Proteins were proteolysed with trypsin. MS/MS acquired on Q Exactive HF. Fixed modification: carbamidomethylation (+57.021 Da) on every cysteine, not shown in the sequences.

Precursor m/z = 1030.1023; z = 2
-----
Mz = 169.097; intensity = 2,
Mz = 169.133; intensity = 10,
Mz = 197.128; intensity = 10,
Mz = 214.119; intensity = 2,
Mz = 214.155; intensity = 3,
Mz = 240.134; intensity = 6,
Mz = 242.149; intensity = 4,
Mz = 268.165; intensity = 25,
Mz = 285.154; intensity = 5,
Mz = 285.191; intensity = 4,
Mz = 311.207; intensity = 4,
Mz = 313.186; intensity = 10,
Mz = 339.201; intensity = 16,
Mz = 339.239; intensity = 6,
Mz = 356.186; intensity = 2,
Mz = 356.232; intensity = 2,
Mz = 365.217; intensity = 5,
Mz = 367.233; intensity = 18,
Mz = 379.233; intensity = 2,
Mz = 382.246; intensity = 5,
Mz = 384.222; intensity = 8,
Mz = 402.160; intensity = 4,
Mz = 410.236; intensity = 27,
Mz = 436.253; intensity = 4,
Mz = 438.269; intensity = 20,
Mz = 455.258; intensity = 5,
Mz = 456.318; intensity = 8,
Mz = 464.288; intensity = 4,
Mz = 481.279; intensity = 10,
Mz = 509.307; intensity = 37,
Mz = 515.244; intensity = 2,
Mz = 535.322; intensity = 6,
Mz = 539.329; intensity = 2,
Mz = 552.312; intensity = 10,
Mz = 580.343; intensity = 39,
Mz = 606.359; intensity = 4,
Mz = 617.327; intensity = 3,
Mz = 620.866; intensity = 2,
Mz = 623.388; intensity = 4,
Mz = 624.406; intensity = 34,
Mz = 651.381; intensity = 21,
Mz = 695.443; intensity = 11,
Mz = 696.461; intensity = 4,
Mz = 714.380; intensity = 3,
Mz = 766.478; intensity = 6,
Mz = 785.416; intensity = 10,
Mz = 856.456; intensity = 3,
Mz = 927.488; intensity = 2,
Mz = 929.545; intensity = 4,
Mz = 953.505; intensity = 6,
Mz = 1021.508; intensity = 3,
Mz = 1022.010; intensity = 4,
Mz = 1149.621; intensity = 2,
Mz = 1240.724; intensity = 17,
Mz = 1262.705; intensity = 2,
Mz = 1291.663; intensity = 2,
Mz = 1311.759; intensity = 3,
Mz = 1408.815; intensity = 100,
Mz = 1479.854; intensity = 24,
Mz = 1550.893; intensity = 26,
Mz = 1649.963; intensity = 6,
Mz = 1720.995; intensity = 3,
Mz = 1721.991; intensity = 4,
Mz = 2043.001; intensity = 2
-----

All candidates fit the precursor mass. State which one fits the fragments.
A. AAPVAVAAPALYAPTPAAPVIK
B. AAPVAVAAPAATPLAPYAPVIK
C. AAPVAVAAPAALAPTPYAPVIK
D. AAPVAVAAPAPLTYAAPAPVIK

Option D, AAPVAVAAPAPLTYAAPAPVIK.

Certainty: very high, 99%
Explained peaks: 169.097 -> int. AP | 169.133 -> int. PV-CO | 197.128 -> int. PV | 240.134 -> b3 | 242.149 -> int. AVA | 268.165 -> int. APV | 311.207 -> a4 | 313.186 -> int. AVAA | 339.201 -> b4 | 365.217 -> int. PAPV | 367.233 -> int. PVAV | 379.233 -> int. PAPL | 382.246 -> a5 | 410.236 -> b5 | 438.269 -> int. PVAVA | 456.318 -> y4 | 509.307 -> b6 | 580.343 -> b7 | 617.327 -> int. PLTYAA | 620.866 -> y12²⁺ | 623.388 -> a8 | 624.406 -> y6 | 651.381 -> b8 | 695.443 -> y7 | 766.478 -> y8 | 929.545 -> y9 | 1240.724 -> y12 | 1311.759 -> y13 | 1408.815 -> y14 | 1479.854 -> y15 | 1550.893 -> y16 | 1649.963 -> y17 | 1720.995 -> y18 | 1721.991 -> y18+i